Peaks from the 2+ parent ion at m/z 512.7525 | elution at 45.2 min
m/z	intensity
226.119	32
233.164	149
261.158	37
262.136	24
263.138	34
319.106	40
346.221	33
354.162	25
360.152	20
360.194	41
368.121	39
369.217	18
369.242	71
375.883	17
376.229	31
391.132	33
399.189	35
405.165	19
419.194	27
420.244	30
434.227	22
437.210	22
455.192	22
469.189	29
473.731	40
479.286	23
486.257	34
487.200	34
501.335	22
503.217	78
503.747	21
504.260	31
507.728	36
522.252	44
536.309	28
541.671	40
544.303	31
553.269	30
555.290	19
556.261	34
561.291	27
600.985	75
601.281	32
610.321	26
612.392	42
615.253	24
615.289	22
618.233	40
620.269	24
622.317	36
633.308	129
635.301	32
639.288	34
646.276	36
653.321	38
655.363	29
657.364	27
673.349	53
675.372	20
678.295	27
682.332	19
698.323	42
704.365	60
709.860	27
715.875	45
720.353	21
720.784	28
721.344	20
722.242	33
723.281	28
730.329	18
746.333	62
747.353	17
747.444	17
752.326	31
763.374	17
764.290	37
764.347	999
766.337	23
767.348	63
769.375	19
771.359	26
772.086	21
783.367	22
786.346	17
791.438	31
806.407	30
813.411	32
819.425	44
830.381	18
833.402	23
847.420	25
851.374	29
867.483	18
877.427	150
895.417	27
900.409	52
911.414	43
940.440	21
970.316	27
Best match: FIMEELDK (prob. 98%)
Molecular formula: C46H73N9O15S | Monoisotopic mass: 1023.4947 Da | Matched intensity: 40% | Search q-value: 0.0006 | Protein: Pannexin-1 (PANX1, Q96RD7)
Explained peaks: 262.14 = y2; 504.26 = y4; 633.31 = y5; 764.35 = y6; 877.43 = y7; 261.16 = b2; 763.37 = b6; 486.26 = y4-H2O; 615.29 = y5-H2O; 746.33 = y6-H2O; 233.16 = a2; 503.75 = p-H2O++; 487.20 = internal EELD; 503.22 = internal IMEE

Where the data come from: Sample organism: Homo sapiens. Sample details: material: esophagogastric junction tissue. The protease used was trypsin. Acquired on autoflex.